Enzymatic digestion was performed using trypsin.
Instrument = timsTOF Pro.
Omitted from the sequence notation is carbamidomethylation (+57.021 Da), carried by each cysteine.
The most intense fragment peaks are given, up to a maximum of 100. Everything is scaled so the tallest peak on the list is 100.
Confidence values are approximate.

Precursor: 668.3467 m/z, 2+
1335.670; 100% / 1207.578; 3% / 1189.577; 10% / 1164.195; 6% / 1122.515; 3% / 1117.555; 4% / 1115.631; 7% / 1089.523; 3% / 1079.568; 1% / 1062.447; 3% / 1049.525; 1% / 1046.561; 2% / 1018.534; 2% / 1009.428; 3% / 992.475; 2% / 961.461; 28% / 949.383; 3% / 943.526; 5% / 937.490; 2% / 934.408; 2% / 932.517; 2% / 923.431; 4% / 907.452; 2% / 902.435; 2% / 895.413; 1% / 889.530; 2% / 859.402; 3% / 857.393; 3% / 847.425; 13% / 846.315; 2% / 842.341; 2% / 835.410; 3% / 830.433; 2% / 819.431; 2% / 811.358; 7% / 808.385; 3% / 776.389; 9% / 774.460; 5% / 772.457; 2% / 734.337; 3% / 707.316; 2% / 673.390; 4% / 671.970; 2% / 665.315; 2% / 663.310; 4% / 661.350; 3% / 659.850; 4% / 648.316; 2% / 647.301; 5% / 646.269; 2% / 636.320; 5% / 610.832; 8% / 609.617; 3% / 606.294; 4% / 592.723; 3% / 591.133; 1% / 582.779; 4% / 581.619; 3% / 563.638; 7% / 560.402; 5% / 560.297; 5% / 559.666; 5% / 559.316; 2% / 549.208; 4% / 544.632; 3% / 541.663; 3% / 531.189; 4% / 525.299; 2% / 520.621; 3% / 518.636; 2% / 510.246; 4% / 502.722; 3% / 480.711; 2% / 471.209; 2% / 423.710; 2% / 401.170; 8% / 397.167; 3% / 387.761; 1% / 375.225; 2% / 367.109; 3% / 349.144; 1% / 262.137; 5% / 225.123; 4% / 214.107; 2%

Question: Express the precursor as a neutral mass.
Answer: 1334.679 Da, found by subtracting 1.00728 from the m/z and multiplying the difference by 2.

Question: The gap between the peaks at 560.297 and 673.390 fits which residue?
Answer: The gap comes to 113.093. The residue that fits is leucine or isoleucine (L/I), residue mass 113.084.

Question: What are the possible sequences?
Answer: DREYVLANLDK
Chance of being right: 0.99

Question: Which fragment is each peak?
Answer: 262.137 = y2; 375.225 = y3; 560.297 = y5; 673.390 = y6; 772.457 = y7; 610.832 = y10(2+); 401.170 = b3; 663.310 = b5; 776.389 = b6; 847.425 = b7; 961.461 = b8; 1189.577 = b10; 1046.561 = y9-18; 646.269 = b5-17; 819.431 = a7

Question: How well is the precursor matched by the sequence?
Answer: Theory gives m/z 668.3488; the error is then -3.1 ppm.

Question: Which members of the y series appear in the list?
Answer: y2, y3, y5, y6, y7 and y10.

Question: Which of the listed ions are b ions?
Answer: b3, b5, b6, b7, b8 and b10.